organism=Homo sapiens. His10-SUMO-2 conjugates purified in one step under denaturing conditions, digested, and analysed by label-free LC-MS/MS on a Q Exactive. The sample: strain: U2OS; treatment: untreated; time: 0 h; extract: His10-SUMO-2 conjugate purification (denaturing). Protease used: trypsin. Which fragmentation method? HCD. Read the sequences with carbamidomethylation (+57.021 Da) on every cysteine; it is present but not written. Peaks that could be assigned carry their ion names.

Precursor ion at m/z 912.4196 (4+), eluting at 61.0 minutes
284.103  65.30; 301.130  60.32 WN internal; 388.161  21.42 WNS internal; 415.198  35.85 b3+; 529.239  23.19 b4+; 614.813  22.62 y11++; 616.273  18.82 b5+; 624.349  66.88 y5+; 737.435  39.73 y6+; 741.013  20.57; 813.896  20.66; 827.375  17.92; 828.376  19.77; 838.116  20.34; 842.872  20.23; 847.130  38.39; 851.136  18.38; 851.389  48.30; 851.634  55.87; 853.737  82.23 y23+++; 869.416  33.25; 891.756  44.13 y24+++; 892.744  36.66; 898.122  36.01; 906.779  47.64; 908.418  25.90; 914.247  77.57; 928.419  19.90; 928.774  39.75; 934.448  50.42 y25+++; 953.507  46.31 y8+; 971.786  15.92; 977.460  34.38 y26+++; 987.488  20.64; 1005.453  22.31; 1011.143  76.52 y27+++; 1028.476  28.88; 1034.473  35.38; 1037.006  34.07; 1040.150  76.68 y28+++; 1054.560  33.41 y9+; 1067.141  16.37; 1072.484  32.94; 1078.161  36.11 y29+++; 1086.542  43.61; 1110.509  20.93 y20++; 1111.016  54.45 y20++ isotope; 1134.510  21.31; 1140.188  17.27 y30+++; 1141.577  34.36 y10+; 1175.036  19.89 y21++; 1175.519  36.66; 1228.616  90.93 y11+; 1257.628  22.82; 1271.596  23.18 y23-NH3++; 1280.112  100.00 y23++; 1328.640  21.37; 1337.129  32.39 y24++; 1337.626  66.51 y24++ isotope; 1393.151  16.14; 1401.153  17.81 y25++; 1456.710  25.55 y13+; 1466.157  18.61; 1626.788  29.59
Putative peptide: DIWNSTEQNPLETSRSGCDEVSSTSEIGTRYK
Probability: 99%
Alternatives: -
Mods: only the fixed ones
Precursor error: +0.1 ppm
Backbone bonds with an ion: 17 of 31
Protein match: Zinc finger protein 106 (ZNF106, Q9H2Y7)
Protein's organism: Homo sapiens